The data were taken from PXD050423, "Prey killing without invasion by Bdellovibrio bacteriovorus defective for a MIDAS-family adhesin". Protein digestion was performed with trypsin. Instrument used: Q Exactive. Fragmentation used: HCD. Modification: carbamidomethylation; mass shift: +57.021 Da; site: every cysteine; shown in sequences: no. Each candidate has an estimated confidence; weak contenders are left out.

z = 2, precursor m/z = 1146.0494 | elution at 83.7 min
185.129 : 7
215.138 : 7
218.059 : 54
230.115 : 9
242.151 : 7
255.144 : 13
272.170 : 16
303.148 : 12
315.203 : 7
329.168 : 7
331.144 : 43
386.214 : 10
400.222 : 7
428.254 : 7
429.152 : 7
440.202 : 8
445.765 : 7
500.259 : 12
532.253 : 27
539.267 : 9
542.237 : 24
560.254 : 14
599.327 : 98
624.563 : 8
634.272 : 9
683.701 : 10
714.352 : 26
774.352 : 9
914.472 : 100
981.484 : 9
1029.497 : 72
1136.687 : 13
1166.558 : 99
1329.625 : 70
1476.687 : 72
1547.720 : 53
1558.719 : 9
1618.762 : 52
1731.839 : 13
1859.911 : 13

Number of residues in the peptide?
Its length is 21 residues.

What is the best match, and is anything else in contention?
CGITGALAAFYHDSLDVNNPR
Confidence in the match: very strong
Could also be: none

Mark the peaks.
* 185.129 = AL internal
* 215.138 = IT internal
* 218.059 = b2
* 230.115 = TGA internal
* 242.151 = GAL internal
* 255.144 = y2-NH3
* 272.170 = y2
* 303.148 = a3
* 331.144 = b3
* 386.214 = y3
* 500.259 = y4
* 532.253 = a6
* 542.237 = b6-H2O
* 560.254 = b6
* 599.327 = y5
* 714.352 = y6
* 914.472 = y8
* 1029.497 = y9
* 1166.558 = y10
* 1329.625 = y11
* 1476.687 = y12
* 1547.720 = y13
* 1618.762 = y14
* 1731.839 = y15
* 1859.911 = y17